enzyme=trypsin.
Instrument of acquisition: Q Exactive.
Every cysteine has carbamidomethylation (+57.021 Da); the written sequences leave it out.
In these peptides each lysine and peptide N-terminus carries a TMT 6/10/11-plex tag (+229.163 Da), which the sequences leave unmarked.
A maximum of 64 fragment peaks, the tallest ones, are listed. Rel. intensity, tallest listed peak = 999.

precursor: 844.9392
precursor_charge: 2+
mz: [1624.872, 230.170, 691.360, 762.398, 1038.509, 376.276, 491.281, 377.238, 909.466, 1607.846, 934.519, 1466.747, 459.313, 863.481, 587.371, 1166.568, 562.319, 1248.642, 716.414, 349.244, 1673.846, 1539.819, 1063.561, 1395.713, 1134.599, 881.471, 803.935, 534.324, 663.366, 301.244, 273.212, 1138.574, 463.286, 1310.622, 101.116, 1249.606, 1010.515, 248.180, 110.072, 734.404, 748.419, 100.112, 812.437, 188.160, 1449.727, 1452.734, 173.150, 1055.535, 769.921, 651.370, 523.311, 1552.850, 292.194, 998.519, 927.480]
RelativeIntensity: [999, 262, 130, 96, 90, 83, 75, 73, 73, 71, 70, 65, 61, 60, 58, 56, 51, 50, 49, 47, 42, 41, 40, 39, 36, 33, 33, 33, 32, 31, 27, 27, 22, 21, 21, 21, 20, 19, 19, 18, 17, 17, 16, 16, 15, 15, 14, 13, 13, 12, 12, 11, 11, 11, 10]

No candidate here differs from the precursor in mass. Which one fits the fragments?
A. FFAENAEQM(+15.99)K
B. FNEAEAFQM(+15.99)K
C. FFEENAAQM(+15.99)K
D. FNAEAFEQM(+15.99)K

Candidate D, FNAEAFEQM(+15.99)K. Matched b and y ions stand at 7 for A, 9 for B, 6 for C and 13 for D.

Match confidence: confident, 99%
Fragment matches:
ion	m/z
tag ion	230.17
b4	691.36
b5	762.40
b7	1038.51
y1	376.28
b2	491.28
b1	377.24
b6	909.47
y6-CH4SO	934.52
y2-CH4SO	459.31
y5-CH4SO	863.48
y3-CH4SO	587.37
b8	1166.57
b3	562.32
y9-CH4SO	1248.64
y4-CH4SO	716.41
a1	349.24
y7-CH4SO	1063.56
y8-CH4SO	1134.60
a6	881.47
a3	534.32
a4	663.37
a8	1138.57
a2	463.29
b9-CH4SO	1249.61
a7	1010.52
a5	734.40
y3	651.37
y2	523.31
y6	998.52
y5	927.48